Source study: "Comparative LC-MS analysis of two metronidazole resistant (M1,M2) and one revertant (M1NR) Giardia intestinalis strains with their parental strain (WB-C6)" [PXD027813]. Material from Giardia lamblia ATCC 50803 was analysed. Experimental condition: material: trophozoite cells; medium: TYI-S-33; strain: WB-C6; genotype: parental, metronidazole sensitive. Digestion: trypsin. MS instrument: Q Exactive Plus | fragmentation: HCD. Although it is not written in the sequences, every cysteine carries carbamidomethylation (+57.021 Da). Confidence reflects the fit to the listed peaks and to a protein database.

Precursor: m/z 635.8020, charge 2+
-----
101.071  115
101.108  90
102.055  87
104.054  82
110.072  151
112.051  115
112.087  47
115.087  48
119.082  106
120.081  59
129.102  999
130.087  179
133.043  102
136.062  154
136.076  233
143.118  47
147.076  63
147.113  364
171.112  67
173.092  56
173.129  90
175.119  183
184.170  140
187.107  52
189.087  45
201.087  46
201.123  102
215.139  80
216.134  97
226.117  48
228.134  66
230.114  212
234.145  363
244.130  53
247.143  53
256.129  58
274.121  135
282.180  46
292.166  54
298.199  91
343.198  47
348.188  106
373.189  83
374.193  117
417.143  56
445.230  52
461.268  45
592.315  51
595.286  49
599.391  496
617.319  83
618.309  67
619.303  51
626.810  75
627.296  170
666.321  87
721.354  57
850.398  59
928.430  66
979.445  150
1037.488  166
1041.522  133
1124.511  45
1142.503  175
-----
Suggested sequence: KYEEEMLNSK
Conf.: secure
Mods: none
Elemental formula: C54H87N13O20S
Monoisotopic mass: 1269.5911 Da
Error: -1.3 ppm
Intensity explained: 44%
Backbone bonds with an ion: 9 of 9
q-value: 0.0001
Precursor neutral mass: 1269.589 Da
Labelled peaks: 101.108 -> a1+, 102.055 -> immonium E, 104.054 -> immonium M, 129.102 -> y1-H2O+, 130.087 -> y1-NH3+, 136.076 -> immonium Y, 147.113 -> y1+, 216.134 -> y2-H2O+, 234.145 -> y2+, 292.166 -> b2+, 348.188 -> y3+, 461.268 -> y4+, 592.315 -> y5+, 627.296 -> prec-NH3++, 721.354 -> y6+, 850.398 -> y7+, 979.445 -> y8+, 1142.503 -> y9+